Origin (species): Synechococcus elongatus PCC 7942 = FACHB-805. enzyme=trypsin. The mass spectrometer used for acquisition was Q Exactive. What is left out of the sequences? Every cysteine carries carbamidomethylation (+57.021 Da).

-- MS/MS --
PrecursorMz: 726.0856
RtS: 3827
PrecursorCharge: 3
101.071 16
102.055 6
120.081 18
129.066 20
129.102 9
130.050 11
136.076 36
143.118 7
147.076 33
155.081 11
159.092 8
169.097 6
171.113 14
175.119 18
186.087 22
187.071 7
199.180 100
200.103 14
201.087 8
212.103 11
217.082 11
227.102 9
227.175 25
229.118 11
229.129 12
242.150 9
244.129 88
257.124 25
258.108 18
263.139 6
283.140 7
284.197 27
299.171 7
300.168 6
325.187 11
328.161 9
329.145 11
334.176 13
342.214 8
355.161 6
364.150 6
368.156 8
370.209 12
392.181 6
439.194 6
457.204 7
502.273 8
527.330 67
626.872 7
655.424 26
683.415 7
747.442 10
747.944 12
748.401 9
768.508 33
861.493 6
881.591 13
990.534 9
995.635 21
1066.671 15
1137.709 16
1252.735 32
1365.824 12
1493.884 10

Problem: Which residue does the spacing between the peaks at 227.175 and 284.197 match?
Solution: For a gap of 57.022, the match is glycine (G), with residue mass 57.021.

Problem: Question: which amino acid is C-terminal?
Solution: The residue is arginine (R).

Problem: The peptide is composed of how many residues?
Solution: Length: 23 residues.

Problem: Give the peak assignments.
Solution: y1 = 175.119, y5 = 527.330, y6 = 655.424, y7 = 768.508, y8 = 881.591, y9 = 995.635, y10 = 1066.671, y11 = 1137.709, y12 = 1252.735, y12(2+) = 626.872, y13 = 1365.824, y13(2+) = 683.415, y15 = 1493.884, y15(2+) = 747.442, b2 = 227.175, b3 = 284.197, y2-17 = 229.129, y3-17 = 342.214, a2 = 199.180, int GA-28 = 101.071, int GA = 129.066, int IG-28 = 143.118, int PA = 169.097, int IG = 171.113, int AN = 186.087, int EG = 187.071, int AGA = 200.103, int AE = 201.087, int ID = 229.118, int IGA = 242.150, int AAN = 257.124, int AEG = 258.108, int ANI = 299.171, int GAAE = 329.145, int AANI = 370.209, immonium E = 102.055, y15(2+) iso1 = 747.944

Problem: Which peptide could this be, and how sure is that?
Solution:
  LIGAGAAEGAIDAANILKPALAR - high